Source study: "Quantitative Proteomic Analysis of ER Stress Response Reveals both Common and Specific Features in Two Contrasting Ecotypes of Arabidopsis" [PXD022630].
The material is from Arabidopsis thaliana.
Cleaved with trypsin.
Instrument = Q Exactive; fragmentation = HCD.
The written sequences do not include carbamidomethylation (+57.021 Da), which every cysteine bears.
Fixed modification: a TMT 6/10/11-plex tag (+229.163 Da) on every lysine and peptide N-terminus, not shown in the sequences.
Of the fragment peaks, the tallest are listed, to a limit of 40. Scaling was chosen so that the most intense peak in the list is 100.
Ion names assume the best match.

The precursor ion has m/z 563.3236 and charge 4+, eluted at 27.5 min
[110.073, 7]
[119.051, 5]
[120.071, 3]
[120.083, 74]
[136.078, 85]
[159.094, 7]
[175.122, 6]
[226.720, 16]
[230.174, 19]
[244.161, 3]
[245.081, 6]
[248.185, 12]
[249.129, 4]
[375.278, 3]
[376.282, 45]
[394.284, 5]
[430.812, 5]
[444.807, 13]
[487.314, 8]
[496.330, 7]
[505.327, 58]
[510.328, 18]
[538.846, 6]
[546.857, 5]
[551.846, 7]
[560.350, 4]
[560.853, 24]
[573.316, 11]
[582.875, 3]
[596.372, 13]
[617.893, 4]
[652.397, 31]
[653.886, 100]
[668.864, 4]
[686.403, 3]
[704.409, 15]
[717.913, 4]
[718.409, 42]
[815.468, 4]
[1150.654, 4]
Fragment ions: 376.28 y1 +K; 505.33 y2 +E; 652.40 y3 +F; 815.47 y4 +Y; 394.28 b3(2+) +KLS; 444.81 b4(2+) +T; 510.33 b5(2+) +M; 560.85 b6(2+) +T; 596.37 b7(2+) +A; 653.89 b8(2+) +D; 718.41 b9(2+) +E; 487.31 y2-H2O; 244.16 y2-H2O(2+); 551.85 b6-H2O(2+); 245.08 int. DE; 120.08 imm. F; 136.08 imm. Y; 230.17 cleaved tag
Shortlist:
1. KLSTMTADEYFEK (confidence 0.99)
Monoisotopic mass: 2249.2222 Da
Matched intensity: 80%
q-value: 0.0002
Protein match: ATP synthase subunit d, mitochondrial (At3g52300, Q9FT52)
Taxon: Arabidopsis thaliana
Order not shown by the fragments: K1-S3